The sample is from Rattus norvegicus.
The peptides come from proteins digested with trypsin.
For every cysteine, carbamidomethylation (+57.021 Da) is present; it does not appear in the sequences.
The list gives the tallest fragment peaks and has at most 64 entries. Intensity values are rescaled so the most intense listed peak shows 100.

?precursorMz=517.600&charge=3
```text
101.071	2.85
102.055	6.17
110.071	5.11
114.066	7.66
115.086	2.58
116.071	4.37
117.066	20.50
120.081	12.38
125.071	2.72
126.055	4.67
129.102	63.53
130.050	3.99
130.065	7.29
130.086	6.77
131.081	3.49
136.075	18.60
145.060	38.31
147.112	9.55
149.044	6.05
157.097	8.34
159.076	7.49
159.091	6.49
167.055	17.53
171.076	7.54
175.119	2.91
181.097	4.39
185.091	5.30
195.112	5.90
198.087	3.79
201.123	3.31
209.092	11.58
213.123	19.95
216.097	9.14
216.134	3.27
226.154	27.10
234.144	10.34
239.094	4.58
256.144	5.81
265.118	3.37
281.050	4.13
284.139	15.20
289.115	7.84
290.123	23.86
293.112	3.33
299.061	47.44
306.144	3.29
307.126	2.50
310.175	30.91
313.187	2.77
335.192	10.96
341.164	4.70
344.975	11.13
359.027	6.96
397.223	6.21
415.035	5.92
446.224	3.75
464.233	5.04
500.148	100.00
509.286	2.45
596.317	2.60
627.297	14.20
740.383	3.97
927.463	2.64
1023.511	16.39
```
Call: SGASPKPWIYETSK - almost certain
Modifications: none; Elemental formula: C71H107N17O22; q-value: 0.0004; Organism: Rattus norvegicus; Order taken from the database: S1-G2, S4-K6, P7-W8
What each peak is:
```text
101.071	2.85 "none"
102.055	6.17 "Imm-E"
110.071	5.11 "none"
114.066	7.66 "none"
115.086	2.58 "none"
116.071	4.37 "none"
117.066	20.50 "a2"
120.081	12.38 "none"
125.071	2.72 "none"
126.055	4.67 "none"
129.102	63.53 "y1-H2O"
130.050	3.99 "none"
130.065	7.29 "none"
130.086	6.77 "y1-NH3"
131.081	3.49 "none"
136.075	18.60 "Imm-Y"
145.060	38.31 "b2"
147.112	9.55 "y1"
149.044	6.05 "none"
157.097	8.34 "none"
159.076	7.49 "none"
159.091	6.49 "Imm-W"
167.055	17.53 "none"
171.076	7.54 "none"
175.119	2.91 "none"
181.097	4.39 "none"
185.091	5.30 "none"
195.112	5.90 "none"
198.087	3.79 "b3-H2O"
201.123	3.31 "none"
209.092	11.58 "none"
213.123	19.95 "none"
216.097	9.14 "b3"
216.134	3.27 "y2-H2O"
226.154	27.10 "none"
234.144	10.34 "y2"
239.094	4.58 "none"
256.144	5.81 "none"
265.118	3.37 "none"
281.050	4.13 "none"
284.139	15.20 "none"
289.115	7.84 "none"
290.123	23.86 "none"
293.112	3.33 "none"
299.061	47.44 "none"
306.144	3.29 "none"
307.126	2.50 "none"
310.175	30.91 "none"
313.187	2.77 "int SPK"
335.192	10.96 "y3"
341.164	4.70 "none"
344.975	11.13 "none"
359.027	6.96 "none"
397.223	6.21 "int PWI"
415.035	5.92 "none"
446.224	3.75 "y4-H2O"
464.233	5.04 "y4"
500.148	100.00 "none"
509.286	2.45 "int PKPW"
596.317	2.60 "none"
627.297	14.20 "y5"
740.383	3.97 "y6"
927.463	2.64 "none"
1023.511	16.39 "y8"
```